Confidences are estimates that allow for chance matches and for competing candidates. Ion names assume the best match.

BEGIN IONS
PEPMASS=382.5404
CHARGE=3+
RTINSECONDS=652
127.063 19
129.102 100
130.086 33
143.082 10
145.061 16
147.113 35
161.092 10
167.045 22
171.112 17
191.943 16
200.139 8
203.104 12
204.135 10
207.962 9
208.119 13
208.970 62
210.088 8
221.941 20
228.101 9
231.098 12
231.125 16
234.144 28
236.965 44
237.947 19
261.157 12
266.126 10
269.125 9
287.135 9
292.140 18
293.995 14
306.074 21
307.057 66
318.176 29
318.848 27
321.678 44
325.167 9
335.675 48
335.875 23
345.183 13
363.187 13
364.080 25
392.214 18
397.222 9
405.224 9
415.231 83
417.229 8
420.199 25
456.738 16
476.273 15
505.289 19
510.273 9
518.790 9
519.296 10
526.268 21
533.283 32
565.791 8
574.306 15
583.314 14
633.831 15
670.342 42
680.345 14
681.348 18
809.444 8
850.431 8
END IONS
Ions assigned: 147.113: y1 | 234.144: y2 | 363.187: y3 | 476.273: y4 | 292.140: b2 | 420.199: b3 | 533.283: b4 | 670.342: b5 | 335.675: b5²⁺ | 392.214: b6²⁺ | 456.738: b7²⁺ | 129.102: y1-H2O | 130.086: y1-NH3 | 505.289: a4
Peptide call: H[Carbamidomethyl]PQLHIESK [65%]; or [Carbamidomethyl]-HPQLHIESK [5%]; or anything else [30%]
Precursor neutral mass: 1144.599 Da

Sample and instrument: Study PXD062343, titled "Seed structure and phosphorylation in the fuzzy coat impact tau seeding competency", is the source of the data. The sample material stems from Homo sapiens. In vitro kinase reaction (2.5 h, 30 °C); SDS-PAGE band excised, reduced, alkylated, in-gel trypsin digest; nano C18 LC (30 min gradient) on Orbitrap Exploris 480, DDA with HCD; phosphosite search with Proteome Discoverer. Enzymatic digestion was performed using trypsin. The peptide ions were fragmented by HCD; the mass spectrometer was Orbitrap Exploris 480.